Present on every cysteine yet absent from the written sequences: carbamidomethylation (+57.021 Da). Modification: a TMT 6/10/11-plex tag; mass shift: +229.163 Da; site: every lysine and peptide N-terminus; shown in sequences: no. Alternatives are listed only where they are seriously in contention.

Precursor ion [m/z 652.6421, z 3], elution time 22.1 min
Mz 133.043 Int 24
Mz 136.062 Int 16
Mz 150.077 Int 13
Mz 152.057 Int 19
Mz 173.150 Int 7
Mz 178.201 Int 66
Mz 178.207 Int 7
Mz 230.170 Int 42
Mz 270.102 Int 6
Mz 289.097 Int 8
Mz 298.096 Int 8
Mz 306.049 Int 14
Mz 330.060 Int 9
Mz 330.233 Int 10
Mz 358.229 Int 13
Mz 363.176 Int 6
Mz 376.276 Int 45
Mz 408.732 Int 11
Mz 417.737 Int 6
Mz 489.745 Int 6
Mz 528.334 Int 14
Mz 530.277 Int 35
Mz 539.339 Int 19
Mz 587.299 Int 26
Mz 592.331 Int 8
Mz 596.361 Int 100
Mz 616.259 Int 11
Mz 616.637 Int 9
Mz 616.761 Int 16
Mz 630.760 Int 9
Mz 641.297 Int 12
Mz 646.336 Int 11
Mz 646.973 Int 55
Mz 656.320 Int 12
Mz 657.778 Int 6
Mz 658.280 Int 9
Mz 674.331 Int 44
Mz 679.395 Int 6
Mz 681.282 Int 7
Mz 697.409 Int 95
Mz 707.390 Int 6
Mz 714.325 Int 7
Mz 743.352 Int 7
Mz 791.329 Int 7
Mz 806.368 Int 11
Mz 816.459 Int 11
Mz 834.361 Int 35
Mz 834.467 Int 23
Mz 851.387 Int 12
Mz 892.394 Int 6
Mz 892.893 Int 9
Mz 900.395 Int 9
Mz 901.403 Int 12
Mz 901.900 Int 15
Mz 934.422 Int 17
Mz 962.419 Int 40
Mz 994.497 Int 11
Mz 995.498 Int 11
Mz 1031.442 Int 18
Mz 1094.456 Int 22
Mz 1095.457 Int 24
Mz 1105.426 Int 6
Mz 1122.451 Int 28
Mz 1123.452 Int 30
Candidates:
  QGDGSCQCHTGYK, 0.99
Chemical formula: C74[13C]8H128N22[15N]2O27S2 | Error: +0.7 ppm | Explained intensity: 70% | Backbone bonds with an ion: 11 of 12 | Protein: Protein disulfide isomerase Creld2 (Creld2, Q9CYA0) | Protein's organism: Mus musculus | Precursor neutral mass: 1954.904 Da
Marked peaks:
Mz 133.043 Int 24 = imm. C(cam)
Mz 136.062 Int 16 = ?
Mz 150.077 Int 13 = ?
Mz 152.057 Int 19 = ?
Mz 173.150 Int 7 = ?
Mz 178.201 Int 66 = ?
Mz 178.207 Int 7 = ?
Mz 230.170 Int 42 = intact tag
Mz 270.102 Int 6 = internal CH-CO
Mz 289.097 Int 8 = internal CQ
Mz 298.096 Int 8 = internal CH
Mz 306.049 Int 14 = ?
Mz 330.060 Int 9 = ?
Mz 330.233 Int 10 = a(1)
Mz 358.229 Int 13 = b(1)
Mz 363.176 Int 6 = ?
Mz 376.276 Int 45 = y(1)
Mz 408.732 Int 11 = y(5)-H2O++
Mz 417.737 Int 6 = y(5)++
Mz 489.745 Int 6 = ?
Mz 528.334 Int 14 = ?
Mz 530.277 Int 35 = b(3)
Mz 539.339 Int 19 = y(2)
Mz 587.299 Int 26 = b(4)
Mz 592.331 Int 8 = ?
Mz 596.361 Int 100 = y(3)
Mz 616.259 Int 11 = ?
Mz 616.637 Int 9 = ?
Mz 616.761 Int 16 = ?
Mz 630.760 Int 9 = ?
Mz 641.297 Int 12 = ?
Mz 646.336 Int 11 = a(5)
Mz 646.973 Int 55 = parent-NH3+++
Mz 656.320 Int 12 = b(5)-H2O
Mz 657.778 Int 6 = ?
Mz 658.280 Int 9 = ?
Mz 674.331 Int 44 = b(5)
Mz 679.395 Int 6 = y(4)-H2O
Mz 681.282 Int 7 = ?
Mz 697.409 Int 95 = y(4)
Mz 707.390 Int 6 = ?
Mz 714.325 Int 7 = ?
Mz 743.352 Int 7 = ?
Mz 791.329 Int 7 = y(12)-NH3++
Mz 806.368 Int 11 = a(6)
Mz 816.459 Int 11 = y(5)-H2O
Mz 834.361 Int 35 = b(6)
Mz 834.467 Int 23 = y(5)
Mz 851.387 Int 12 = ?
Mz 892.394 Int 6 = ?
Mz 892.893 Int 9 = ?
Mz 900.395 Int 9 = ?
Mz 901.403 Int 12 = ?
Mz 901.900 Int 15 = ?
Mz 934.422 Int 17 = a(7)
Mz 962.419 Int 40 = b(7)
Mz 994.497 Int 11 = y(6)
Mz 995.498 Int 11 = y(6) isotope
Mz 1031.442 Int 18 = ?
Mz 1094.456 Int 22 = a(8)
Mz 1095.457 Int 24 = a(8) isotope
Mz 1105.426 Int 6 = b(8)-NH3
Mz 1122.451 Int 28 = b(8)
Mz 1123.452 Int 30 = b(8) isotope

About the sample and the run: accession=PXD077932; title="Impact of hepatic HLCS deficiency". This sample is of Mus musculus origin. Recorded for this sample: run type: fraction series; material: liver; genotype: Hlcs floxed; time: 24 h fasted; tmt mix: eGFP-injected control and iCre-injected Hlcs liver knockout; fraction: 18. Proteolysis was carried out with trypsin. MS2 spectra: HCD, acquired on Orbitrap Fusion Lumos.